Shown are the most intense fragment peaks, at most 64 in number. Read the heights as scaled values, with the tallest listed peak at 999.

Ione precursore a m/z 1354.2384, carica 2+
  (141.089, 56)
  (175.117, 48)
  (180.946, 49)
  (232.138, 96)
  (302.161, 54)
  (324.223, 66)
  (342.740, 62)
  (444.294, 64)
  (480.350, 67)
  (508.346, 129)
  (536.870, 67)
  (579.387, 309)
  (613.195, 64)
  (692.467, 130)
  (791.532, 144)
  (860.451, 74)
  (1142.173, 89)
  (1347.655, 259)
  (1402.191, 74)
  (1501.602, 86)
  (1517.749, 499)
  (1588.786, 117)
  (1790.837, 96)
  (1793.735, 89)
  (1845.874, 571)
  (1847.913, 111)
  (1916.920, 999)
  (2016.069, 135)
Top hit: APILLALVAGEAAGIMENISDDVIVGR
Confidence: fairly confident, 90%
PTMs: none; Molecular formula: C119H203N31O38S; Explained intensity: 78%; Bonds covered: 12 of 26; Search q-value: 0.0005; Protein match: Lysine-specific histone demethylase 1A (KDM1A, O60341); Location: 700-726; Order taken from the database: A1-L5, G10-A12, G14-I15, M16-I19, S20-V23, I24-V25
Peak identities:
m/z 175.117: y1
m/z 232.138: y2
m/z 324.223: internal PIL
m/z 444.294: y4
m/z 480.350: a5
m/z 508.346: b5
m/z 579.387: b6
m/z 692.467: b7
m/z 791.532: b8
m/z 860.451: y8
m/z 1347.655: y12
m/z 1517.749: y14
m/z 1588.786: y15
m/z 1845.874: y18
m/z 1916.920: y19

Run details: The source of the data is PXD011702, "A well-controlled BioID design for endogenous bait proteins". Species: Homo sapiens. Experimental condition: strain: HCT116; material: cells; treatment: doxorubicin and biotin; dose: doxorubicin 1 µM; biotin 50 µM; time: 24 h; medium: McCoy's 5A with dialyzed FBS; extract: streptavidin enrichment of biotinylated proteins. The proteins underwent trypsin digestion. The peptides were measured on Q Exactive. Processing: isotope clusters collapsed and converted to charge 1; other peaks left as measured.